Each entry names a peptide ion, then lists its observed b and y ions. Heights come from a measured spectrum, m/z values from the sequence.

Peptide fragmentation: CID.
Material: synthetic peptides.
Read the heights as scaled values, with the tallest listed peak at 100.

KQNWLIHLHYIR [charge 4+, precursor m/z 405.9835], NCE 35
129.0840,2.3% (b2^2); 175.1190,2.8% (y1); 186.1055,0.4% (b3^2); 226.1368,6.3% (y3^2);
234.4746,2.1% (y5^3); 279.1452,3.3% (b4^2); 280.1609,6.1% (y6^3); 288.2030,6.0% (y2);
294.6663,0.9% (y4^2); 307.5082,0.2% (b7^3); 317.8556,8.4% (y7^3); 335.6872,2.4% (b5^2);
345.2029,0.3% (b8^3); 351.2083,5.9% (y5^2); 355.5503,5.3% (y8^3); 371.2037,3.4% (b3);
390.8892,7.4% (b9^3); 392.2292,3.9% (b6^2); 417.5768,2.9% (y9^3); 419.7378,29.9% (y6^2);
445.2437,3.7% (b10^3); 451.2664,9.8% (y3); 455.5911,1.9% (y10^3); 460.7587,2.2% (b7^2);
476.2798,100.0% (y7^2); 498.2773,7.3% (y11^3); 517.3007,1.3% (b8^2); 532.8218,18.5% (y8^2);
557.2831,16.3% (b4); 585.8302,4.2% (b9^2); 588.3253,8.8% (y4); 625.8615,3.2% (y9^2);
667.3618,0.3% (b10^2); 670.3671,5.2% (b5); 682.8829,0.6% (y10^2); 701.4093,10.2% (y5);
783.4512,0.7% (b6); 838.4683,0.4% (y6); 920.5101,0.1% (b7); 1033.5941,0.1% (b8)

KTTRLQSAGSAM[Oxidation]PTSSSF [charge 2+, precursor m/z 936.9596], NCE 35
331.1976,0.2% (b3); 340.1503,0.7% (y3); 427.1823,1.9% (y4); 472.2696,0.2% (b9^2);
487.2987,3.8% (b4); 528.2300,2.5% (y5); 551.3042,0.8% (b11^2); 600.3828,6.9% (b5);
625.2828,89.6% (y6); 673.3483,2.4% (b13^2); 723.8721,10.9% (b14^2); 728.4413,34.1% (b6);
767.3881,13.3% (b15^2); 772.3182,14.4% (y7); 810.9041,16.7% (b16^2); 815.4734,9.4% (b7);
822.3883,19.9% (y16^2); 843.3553,4.0% (y8); 854.4202,26.6% (b17^2); 872.9122,7.5% (y17^2);
886.5105,43.0% (b8); 930.3873,0.2% (y9); 943.5320,8.7% (b9); 987.4088,15.0% (y10);
1030.5640,8.9% (b10); 1058.4459,6.4% (y11); 1101.6011,40.8% (b11); 1145.4779,11.5% (y12);
1248.6365,100.0% (b12); 1273.5365,2.8% (y13); 1345.6892,1.4% (b13); 1386.6206,1.7% (y14);
1446.7369,0.9% (b14); 1533.7689,0.3% (b15); 1542.7217,1.3% (y15); 1620.8010,0.1% (b16);
1643.7694,2.2% (y16); 1744.8170,3.3% (y17)

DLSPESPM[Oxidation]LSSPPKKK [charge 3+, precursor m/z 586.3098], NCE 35
202.1550,0.8% (y3^2); 229.1183,11.0% (b2); 275.2078,0.1% (y2); 299.2078,0.6% (y5^2);
316.1503,14.3% (b3); 342.7238,0.1% (y6^2); 386.2398,0.1% (y7^2); 403.3027,0.1% (y3);
413.2031,0.3% (b4); 442.7818,0.2% (y8^2); 500.3555,0.1% (y4); 564.8259,1.8% (y10^2);
597.4083,0.2% (y5); 608.3419,2.9% (y11^2); 629.2777,0.1% (b6); 672.8632,2.9% (y12^2);
684.4403,0.1% (y6); 721.3896,74.0% (y13^2); 764.9056,100.0% (y14^2); 771.4723,0.1% (y7);
805.9084,0.9% (b15^2); 821.4476,0.1% (y15^2); 873.3658,0.1% (b8); 884.5564,0.1% (y8);
986.4500,0.1% (b9); 1031.5918,0.1% (y9); 1073.4819,0.1% (b10)

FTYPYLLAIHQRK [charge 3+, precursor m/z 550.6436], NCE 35
216.1399,0.1% (y3^2); 249.1234,7.7% (b2); 284.6693,0.4% (y4^2); 303.2139,0.1% (y2);
341.2114,0.2% (y5^2); 376.7299,0.4% (y6^2); 412.1867,0.7% (b3); 431.2725,0.3% (y3);
433.2720,0.4% (y7^2); 509.2395,0.2% (b4); 568.3314,0.3% (y4); 571.3456,1.3% (y9^2);
619.8720,30.8% (y10^2); 672.3028,0.1% (b5); 674.3585,0.1% (b11^2); 681.4155,0.2% (y5);
701.4037,100.0% (y11^2); 751.9276,15.2% (y12^2); 752.4090,15.2% (b12^2); 752.4526,15.2% (y6);
785.3868,0.1% (b6); 865.5366,0.1% (y7); 898.4709,0.1% (b7); 969.5081,0.1% (b8);
978.6207,0.1% (y8); 1082.5920,0.1% (b9); 1141.6841,0.1% (y9); 1238.7368,0.1% (y10)

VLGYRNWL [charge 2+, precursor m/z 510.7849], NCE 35
213.1598,21.1% (b2); 270.1812,2.2% (b3); 294.6663,0.1% (y4^2); 295.1765,0.1% (b5^2);
318.1812,1.7% (y2); 352.1979,0.3% (b6^2); 376.1979,0.3% (y5^2); 404.7086,6.7% (y6^2);
432.2242,0.8% (y3); 433.2445,1.9% (b4); 445.2376,15.8% (b7^2); 461.2507,12.9% (y7^2);
588.3253,5.3% (y4); 589.3456,3.3% (b5); 703.3886,2.9% (b6); 751.3886,5.0% (y5);
808.4100,100.0% (y6); 889.4679,6.2% (b7); 921.4941,3.8% (y7)

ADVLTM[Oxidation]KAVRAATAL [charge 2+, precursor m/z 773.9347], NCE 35
286.1397,8.1% (b3); 304.1867,1.1% (y3); 351.2189,0.3% (y7^2); 375.2238,0.8% (y4);
388.2046,0.3% (b7^2); 399.2238,6.7% (b4); 446.2609,2.1% (y5); 450.7849,0.9% (y9^2);
473.2573,2.3% (b9^2); 500.2715,7.6% (b5); 524.3026,1.5% (y10^2); 551.3079,5.9% (b10^2);
574.8264,8.9% (y11^2); 586.8264,10.2% (b11^2); 602.3621,30.2% (y6); 622.3450,27.2% (b12^2);
631.3685,11.7% (y12^2); 647.3069,4.1% (b6); 672.8688,33.3% (b13^2); 680.9027,100.0% (y13^2);
701.4304,19.0% (y7); 708.3874,37.2% (b14^2); 738.4161,6.6% (y14^2); 775.4019,0.2% (b7);
846.4390,11.3% (b8); 900.5625,17.6% (y9); 945.5074,12.7% (b9); 1047.5979,10.6% (y10);
1101.6085,6.4% (b10); 1148.6456,11.8% (y11); 1172.6456,3.1% (b11); 1243.6827,5.6% (b12);
1261.7296,1.5% (y12); 1344.7303,0.2% (b13); 1415.7675,0.1% (b14)

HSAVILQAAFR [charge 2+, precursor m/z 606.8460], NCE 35
175.1190,2.0% (y1); 225.0982,36.7% (b2); 296.1353,12.4% (b3); 311.1896,0.4% (b6^2);
322.1874,8.1% (y2); 353.2057,0.9% (y6^2); 375.2189,1.0% (b7^2); 393.2245,8.9% (y3);
395.2037,34.5% (b4); 409.7478,0.1% (y7^2); 410.7374,1.3% (b8^2); 446.2560,0.7% (b9^2);
459.2820,0.7% (y8^2); 464.2616,15.0% (y4); 508.2878,28.2% (b5); 538.3166,2.1% (y10^2);
592.3202,29.2% (y5); 621.3719,10.7% (b6); 705.4042,58.2% (y6); 749.4304,8.8% (b7);
818.4883,88.9% (y7); 820.4676,10.6% (b8); 891.5047,9.9% (b9); 917.5567,48.9% (y8);
988.5938,100.0% (y9); 1038.5731,5.8% (b10); 1075.6259,50.7% (y10)

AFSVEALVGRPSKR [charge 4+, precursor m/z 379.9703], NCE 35
152.1106,0.2% (y2^2); 163.1044,0.1% (y4^3); 175.1190,2.5% (y1); 195.6266,0.2% (y3^2);
215.1381,0.8% (y5^3); 219.1128,13.5% (b2); 234.1453,0.5% (y6^3); 244.1530,0.5% (y4^2);
267.1681,12.5% (y7^3); 303.2139,3.2% (y2); 304.8628,17.0% (y8^3); 306.1448,1.8% (b3);
322.2036,2.1% (y5^2); 328.5418,11.0% (y9^3); 350.7143,48.8% (y6^2); 371.5560,16.1% (y10^3);
390.2459,0.5% (y3); 400.2485,54.1% (y7^2); 405.2133,4.9% (b4); 433.5895,100.0% (y12^3);
448.2541,2.0% (b13^3); 456.7905,22.4% (y8^2); 482.6123,7.4% (y13^3); 487.2987,2.6% (y4);
492.3091,12.3% (y9^2); 534.2559,3.4% (b5); 556.8304,15.3% (y10^2); 605.2930,10.4% (b6);
606.3646,4.9% (y11^2); 643.3998,0.1% (y5); 649.8806,0.3% (y12^2); 700.4213,5.3% (y6);
718.3770,4.2% (b7)

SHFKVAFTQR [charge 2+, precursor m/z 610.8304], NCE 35
175.1190,1.5% (y1); 225.0982,59.8% (b2); 300.1686,0.4% (b5^2); 303.1775,3.5% (y2);
361.2032,0.2% (y6^2); 372.1666,65.7% (b3); 404.2252,12.4% (y3); 409.2214,1.8% (b7^2);
425.2507,1.7% (y7^2); 498.7849,18.6% (y8^2); 500.2616,17.3% (b4); 551.2936,28.9% (y4);
567.3143,21.2% (y9^2); 599.3300,27.9% (b5); 622.3307,84.5% (y5); 670.3671,15.8% (b6);
721.3992,100.0% (y6); 817.4355,9.0% (b7); 849.4941,90.3% (y7); 918.4832,5.0% (b8);
996.5625,99.8% (y8); 1046.5417,5.2% (b9); 1133.6215,0.2% (y9)

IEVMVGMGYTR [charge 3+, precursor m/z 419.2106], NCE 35
175.1190,5.5% (y1); 220.1186,2.0% (y3^2); 243.1339,5.3% (b2); 248.6293,5.6% (y4^2);
276.1666,4.2% (y2); 314.1496,17.7% (y5^2); 342.2024,3.7% (b3); 342.6603,36.7% (y6^2);
392.1945,3.8% (y7^2); 439.2299,35.1% (y3); 457.7148,0.9% (y8^2); 473.2428,11.7% (b4);
496.2514,84.4% (y4); 507.2490,7.2% (y9^2); 572.3112,20.7% (b5); 627.2919,5.3% (y5);
629.3327,100.0% (b6); 684.3134,4.8% (y6); 760.3732,10.9% (b7); 783.3818,0.7% (y7);
817.3947,1.6% (b8); 914.4222,0.1% (y8)

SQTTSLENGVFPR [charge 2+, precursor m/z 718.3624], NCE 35
216.0979,5.9% (b2); 272.1717,35.9% (y2); 317.1456,4.0% (b3); 345.1901,0.2% (y6^2);
418.1932,3.5% (b4); 419.2401,100.0% (y3); 466.2534,0.4% (y8^2); 505.2253,3.6% (b5);
509.7694,0.4% (y9^2); 518.3085,5.7% (y4); 560.2933,0.8% (y10^2); 575.3300,20.3% (y5);
610.8171,6.1% (y11^2); 618.3093,7.9% (b6); 674.8464,2.2% (y12^2); 689.3729,30.0% (y6);
747.3519,5.3% (b7); 818.4155,47.5% (y7); 861.3948,6.0% (b8); 918.4163,2.8% (b9);
931.4996,21.2% (y8); 1017.4847,39.2% (b10); 1018.5316,45.2% (y9); 1119.5793,20.0% (y10);
1164.5531,27.4% (b11); 1220.6270,26.5% (y11); 1261.6060,1.2% (b12); 1348.6855,0.1% (y12)

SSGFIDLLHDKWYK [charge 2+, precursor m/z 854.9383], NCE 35
310.1761,23.8% (y2); 379.1612,19.1% (b4); 485.7533,1.2% (b9^2); 492.2453,12.9% (b5);
495.2638,5.1% (y7^2); 496.2554,48.7% (y3); 543.2667,2.0% (b10^2); 551.8058,3.2% (y8^2);
607.2722,41.2% (b6); 607.3142,41.2% (b11^2); 609.3193,12.2% (y9^2); 624.3504,90.1% (y4);
665.8613,19.7% (y10^2); 700.3539,30.6% (b12^2); 720.3563,34.6% (b7); 739.3774,62.2% (y5);
739.3956,62.2% (y11^2); 767.9062,88.0% (y12^2); 781.8856,81.3% (b13^2); 811.4223,19.2% (y13^2);
833.4404,39.7% (b8); 876.4363,96.8% (y6); 970.4993,40.7% (b9); 989.5203,68.5% (y7);
1085.5262,100.0% (b10); 1102.6044,94.5% (y8); 1213.6212,45.9% (b11); 1217.6313,78.9% (y9);
1330.7155,23.5% (y10); 1399.7004,24.4% (b12); 1477.7838,1.2% (y11); 1534.8053,2.4% (y12);
1562.7638,23.9% (b13)

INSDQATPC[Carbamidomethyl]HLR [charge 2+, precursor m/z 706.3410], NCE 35
228.1343,4.0% (b2); 288.2030,2.9% (y2); 315.1663,2.7% (b3); 392.2001,0.9% (y6^2);
425.2619,4.7% (y3); 430.1932,5.2% (b4); 491.7480,3.1% (y8^2); 549.2615,2.8% (y9^2);
558.2518,4.2% (b5); 585.2926,4.3% (y4); 592.7775,23.7% (y10^2); 619.2852,1.3% (b11^2);
629.2889,5.4% (b6); 649.7990,17.6% (y11^2); 682.3453,100.0% (y5); 730.3366,6.4% (b7);
783.3930,32.4% (y6); 827.3893,7.4% (b8); 854.4301,26.1% (y7); 982.4887,18.6% (y8);
987.4200,0.6% (b9); 1097.5156,5.0% (y9); 1124.4789,4.1% (b10); 1184.5477,7.2% (y10);
1237.5630,5.6% (b11); 1298.5906,0.4% (y11)

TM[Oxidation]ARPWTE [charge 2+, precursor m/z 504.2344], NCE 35
148.0604,4.6% (y1); 249.0903,32.2% (b2); 249.1081,32.2% (y2); 320.1275,4.2% (b3);
344.6743,0.1% (y5^2); 380.1840,3.3% (b6^2); 380.1928,3.3% (y6^2); 430.7078,55.5% (b7^2);
435.1874,1.3% (y3); 453.7105,4.6% (y7^2); 476.2286,38.7% (b4); 532.2402,29.1% (y4);
573.2814,1.5% (b5); 688.3413,10.4% (y5); 759.3607,100.0% (b6); 759.3784,100.0% (y6);
860.4083,27.9% (b7); 906.4138,1.6% (y7)